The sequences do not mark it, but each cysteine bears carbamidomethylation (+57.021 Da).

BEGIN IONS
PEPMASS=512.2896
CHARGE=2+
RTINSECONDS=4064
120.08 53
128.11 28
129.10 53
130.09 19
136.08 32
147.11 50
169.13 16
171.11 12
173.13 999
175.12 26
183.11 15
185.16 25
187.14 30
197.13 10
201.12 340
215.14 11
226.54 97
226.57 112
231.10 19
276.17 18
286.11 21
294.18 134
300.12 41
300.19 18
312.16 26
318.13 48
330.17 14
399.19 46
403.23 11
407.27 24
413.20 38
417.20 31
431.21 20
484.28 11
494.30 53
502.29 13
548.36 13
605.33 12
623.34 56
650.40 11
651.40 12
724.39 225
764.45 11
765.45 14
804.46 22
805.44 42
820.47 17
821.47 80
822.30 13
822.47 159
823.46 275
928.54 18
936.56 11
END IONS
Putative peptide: SLVTESIFK (firm)
Mods: none
Molecular formula: C47H78N10O15
Calculated monoisotopic mass: 1022.5648 Da
Error: -0.2 ppm
Matched intensity: 74%
Cleavages seen: 7 of 8
Taxon: Fervidobacterium changbaicum
Cleavage: one end was not made by the enzyme
Residues the ladder does not order: S1-L2
Identified fragments: immonium F = 120.08, y1-H2O = 129.10, y1-NH3 = 130.09, y1 = 147.11, a2 = 173.13, b2-H2O = 183.11, b2 = 201.12, internal TE = 231.10, y2-H2O = 276.17, y2 = 294.18, internal TES-H2O = 300.12, b3 = 300.19, internal VTE-H2O = 312.16, internal TES = 318.13, internal VTE = 330.17, y7-H2O²⁺ = 403.23, y3 = 407.27, internal VTES = 417.20, internal TESI = 431.21, y4 = 494.30, y5-H2O = 605.33, y5 = 623.34, y6 = 724.39, y7-H2O = 805.44, y7 = 823.46

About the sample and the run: Species: Fervidobacterium changbaicum. Digestion: trypsin. Acquisition was done on Orbitrap Exploris 480.